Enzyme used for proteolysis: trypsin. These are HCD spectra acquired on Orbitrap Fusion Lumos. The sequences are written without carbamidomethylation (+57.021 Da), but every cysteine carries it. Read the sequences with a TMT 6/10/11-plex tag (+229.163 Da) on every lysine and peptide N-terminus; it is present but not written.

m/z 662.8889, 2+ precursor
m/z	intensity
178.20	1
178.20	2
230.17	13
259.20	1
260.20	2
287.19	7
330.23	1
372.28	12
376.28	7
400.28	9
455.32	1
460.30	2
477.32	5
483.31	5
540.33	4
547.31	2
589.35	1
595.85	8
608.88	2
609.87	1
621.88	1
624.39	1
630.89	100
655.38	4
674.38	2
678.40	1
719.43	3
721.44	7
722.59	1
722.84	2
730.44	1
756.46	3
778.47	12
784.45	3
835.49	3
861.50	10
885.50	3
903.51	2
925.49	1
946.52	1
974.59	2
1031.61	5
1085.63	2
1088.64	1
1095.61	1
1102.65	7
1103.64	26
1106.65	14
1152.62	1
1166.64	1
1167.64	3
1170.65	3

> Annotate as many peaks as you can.
376.28 = y1, 477.32 = y2, 624.39 = y3, 721.44 = y4, 778.47 = y5, 287.19 = b1, 400.28 = b2, 547.31 = b3, 460.30 = y2-17, 861.50 = y6-64, 974.59 = y7-64, 483.31 = b3-64, 540.33 = b4-64, 784.45 = b6-64, 885.50 = b7-64, 259.20 = a1, 372.28 = a2, 630.89 = p-64^2, 230.17 = tag ion

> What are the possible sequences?
1) GLM(ox)GPFTK (prob. 0.99)

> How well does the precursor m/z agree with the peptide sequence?
+0.5 ppm, based on a calculated m/z of 662.8886.

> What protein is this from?
Alpha-aminoadipic semialdehyde synthase, mitochondrial (Aass, Q99K67), residues 894 to 901.

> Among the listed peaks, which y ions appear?
y1, y2, y3, y4 and y5.

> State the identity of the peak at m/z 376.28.
The m/z 376.28 peak is y1, meaning the last residue (K), charge 1+.